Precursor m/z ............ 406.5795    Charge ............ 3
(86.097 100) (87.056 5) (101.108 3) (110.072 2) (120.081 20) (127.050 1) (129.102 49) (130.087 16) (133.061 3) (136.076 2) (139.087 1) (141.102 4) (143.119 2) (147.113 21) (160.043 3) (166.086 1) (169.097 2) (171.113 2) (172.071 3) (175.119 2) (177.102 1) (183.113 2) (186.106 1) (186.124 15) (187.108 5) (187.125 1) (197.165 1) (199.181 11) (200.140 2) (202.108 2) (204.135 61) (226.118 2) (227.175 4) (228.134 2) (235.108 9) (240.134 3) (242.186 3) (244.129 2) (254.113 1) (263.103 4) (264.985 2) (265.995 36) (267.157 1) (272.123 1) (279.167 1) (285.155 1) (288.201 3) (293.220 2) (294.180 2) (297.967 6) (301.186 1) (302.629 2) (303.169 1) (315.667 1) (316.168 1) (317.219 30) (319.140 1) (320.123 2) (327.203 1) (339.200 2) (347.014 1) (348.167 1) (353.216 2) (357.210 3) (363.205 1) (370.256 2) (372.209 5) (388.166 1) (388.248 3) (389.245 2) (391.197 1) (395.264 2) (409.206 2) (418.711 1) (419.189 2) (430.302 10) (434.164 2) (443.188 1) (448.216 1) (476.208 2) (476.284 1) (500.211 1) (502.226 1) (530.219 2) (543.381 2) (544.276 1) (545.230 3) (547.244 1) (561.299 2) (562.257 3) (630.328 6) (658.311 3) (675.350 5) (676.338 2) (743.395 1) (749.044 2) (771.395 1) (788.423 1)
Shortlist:
  LKDFGNLLLGK - 0.99
Modified residues: none
Molecular formula: C57H96N14O15
Bond coverage: 8 of 10
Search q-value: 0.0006
Source protein: Tetratricopeptide repeat protein, putative (PF3D7_1241900, Q8I510)
Residues: 638-648
Peak annotations: 147.113 (y1), 204.135 (y2), 317.219 (y3), 430.302 (y4), 543.381 (y5), 242.186 (b2), 357.210 (b3), 561.299 (b5), 675.350 (b6), 788.423 (b7), 129.102 (y1-H2O), 130.087 (y1-NH3), 186.124 (y2-H2O), 187.108 (y2-NH3), 339.200 (b3-H2O), 244.129 (b4-NH3(2+)), 544.276 (b5-NH3), 658.311 (b6-NH3), 771.395 (b7-NH3), 143.119 (internal LG-CO), 171.113 (internal LG), 172.071 (internal GN), 199.181 (internal LL-CO), 200.140 (internal NL-CO), 227.175 (internal LL), 228.134 (internal NL), 235.108 (internal DF-CO), 263.103 (internal DF), 285.155 (internal GNL), 319.140 (internal FGN), 320.123 (internal DFG), 391.197 (internal KDF), 434.164 (internal DFGN), 448.216 (internal KDFG), 86.097 (imm. L/I), 87.056 (imm. N), 101.108 (imm. K), 120.081 (imm. F)

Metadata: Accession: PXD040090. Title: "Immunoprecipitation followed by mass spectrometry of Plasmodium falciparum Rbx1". Sample origin: Plasmodium falciparum 3D7. The digest was prepared with trypsin. Measured on Q Exactive HF (HCD).